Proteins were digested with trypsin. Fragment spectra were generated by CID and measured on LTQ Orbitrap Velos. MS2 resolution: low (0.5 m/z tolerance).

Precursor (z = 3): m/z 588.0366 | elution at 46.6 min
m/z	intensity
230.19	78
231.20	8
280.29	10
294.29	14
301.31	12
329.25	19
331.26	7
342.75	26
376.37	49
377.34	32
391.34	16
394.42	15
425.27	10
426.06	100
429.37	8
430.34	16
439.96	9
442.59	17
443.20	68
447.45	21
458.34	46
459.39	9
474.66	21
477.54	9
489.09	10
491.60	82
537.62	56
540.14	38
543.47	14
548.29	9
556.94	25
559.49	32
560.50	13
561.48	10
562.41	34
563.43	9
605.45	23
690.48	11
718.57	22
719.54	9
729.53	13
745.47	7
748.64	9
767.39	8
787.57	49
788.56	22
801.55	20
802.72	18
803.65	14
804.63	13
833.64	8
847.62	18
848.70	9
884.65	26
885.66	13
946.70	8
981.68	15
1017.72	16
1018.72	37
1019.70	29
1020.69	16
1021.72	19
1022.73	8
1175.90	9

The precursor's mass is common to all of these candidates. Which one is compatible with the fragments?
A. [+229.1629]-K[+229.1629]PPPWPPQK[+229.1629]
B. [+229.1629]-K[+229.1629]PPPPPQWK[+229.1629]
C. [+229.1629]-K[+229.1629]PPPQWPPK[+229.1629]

Candidate B: [+229.1629]-K[+229.1629]PPPPPQWK[+229.1629].

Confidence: 99%
Labelled peaks: 491.60 y6++, 443.20 y5++, 376.37 y1+, 787.57 y4+, 540.14 y7++, 562.41 y2+, 559.49 a1+, 884.65 y5+, 342.75 b2++, 788.56 y4+ isotope, 391.34 b3++, 981.68 y6+, 394.42 y4++, 294.29 b1++, 885.66 y5+ isotope, 690.48 y3+, 563.43 y2+ isotope, 1175.90 y8+, 439.96 b4++